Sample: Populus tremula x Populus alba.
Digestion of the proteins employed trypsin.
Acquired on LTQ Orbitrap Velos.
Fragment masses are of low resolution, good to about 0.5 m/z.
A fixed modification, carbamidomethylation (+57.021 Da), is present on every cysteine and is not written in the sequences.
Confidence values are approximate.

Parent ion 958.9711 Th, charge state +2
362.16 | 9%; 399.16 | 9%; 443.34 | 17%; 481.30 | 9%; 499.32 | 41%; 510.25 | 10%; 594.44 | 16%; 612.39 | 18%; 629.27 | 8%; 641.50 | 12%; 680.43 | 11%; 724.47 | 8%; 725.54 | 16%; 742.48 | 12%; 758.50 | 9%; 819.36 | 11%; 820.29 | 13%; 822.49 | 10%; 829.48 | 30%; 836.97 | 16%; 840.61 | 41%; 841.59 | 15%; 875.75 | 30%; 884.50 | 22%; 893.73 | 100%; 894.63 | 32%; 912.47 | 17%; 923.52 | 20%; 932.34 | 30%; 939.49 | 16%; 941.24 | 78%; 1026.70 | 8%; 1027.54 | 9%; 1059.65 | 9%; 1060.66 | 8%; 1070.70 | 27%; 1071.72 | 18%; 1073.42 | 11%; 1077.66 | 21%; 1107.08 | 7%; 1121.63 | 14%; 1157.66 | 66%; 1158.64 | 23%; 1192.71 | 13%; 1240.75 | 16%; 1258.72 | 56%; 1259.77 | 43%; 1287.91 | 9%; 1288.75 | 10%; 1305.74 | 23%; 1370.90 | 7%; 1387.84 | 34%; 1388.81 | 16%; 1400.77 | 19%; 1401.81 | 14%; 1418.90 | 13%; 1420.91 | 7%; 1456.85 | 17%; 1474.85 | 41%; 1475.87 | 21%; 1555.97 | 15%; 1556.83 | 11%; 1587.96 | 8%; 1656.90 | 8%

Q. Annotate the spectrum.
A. {"443.34": "b4", "481.30": "y4-H2O", "499.32": "y4", "594.44": "y5-H2O", "612.39": "y5", "641.50": "b6-H2O", "725.54": "y6", "742.48": "b7-H2O", "822.49": "y7-H2O", "840.61": "y7", "841.59": "y7 13C", "893.73": "b16++ or y16-H2O++", "1059.65": "b10-H2O", "1060.66": "b10-H2O 13C", "1070.70": "y9", "1071.72": "y9 13C", "1077.66": "b10", "1157.66": "y10", "1158.64": "y10 13C", "1192.71": "b11", "1240.75": "y11-H2O", "1258.72": "y11", "1259.77": "y11 13C", "1305.74": "b12", "1387.84": "y12", "1388.81": "y12 13C", "1400.77": "b13-H2O", "1401.81": "b13-H2O 13C", "1418.90": "b13", "1456.85": "y13-H2O", "1474.85": "y13", "1475.87": "y13 13C", "1555.97": "b14", "1556.83": "b14 13C", "1587.96": "y14", "1656.90": "b15"}

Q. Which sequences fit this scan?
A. {"ISELSETSTEDIIHTEL": "very strong, 99%"}

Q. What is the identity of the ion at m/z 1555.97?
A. For m/z 1555.97, the assignment is b14: the first 14 residues (ISELSETSTEDIIH), charge 1+.

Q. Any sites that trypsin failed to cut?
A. None were missed.

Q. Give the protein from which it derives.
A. endo-polygalacturonase (POPTR_008G211900, U5G6X0, Populus trichocarpa), residues 448 to 464.

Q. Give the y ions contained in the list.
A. y4, y5, y6, y7, y9, y10, y11, y12, y13 and y14.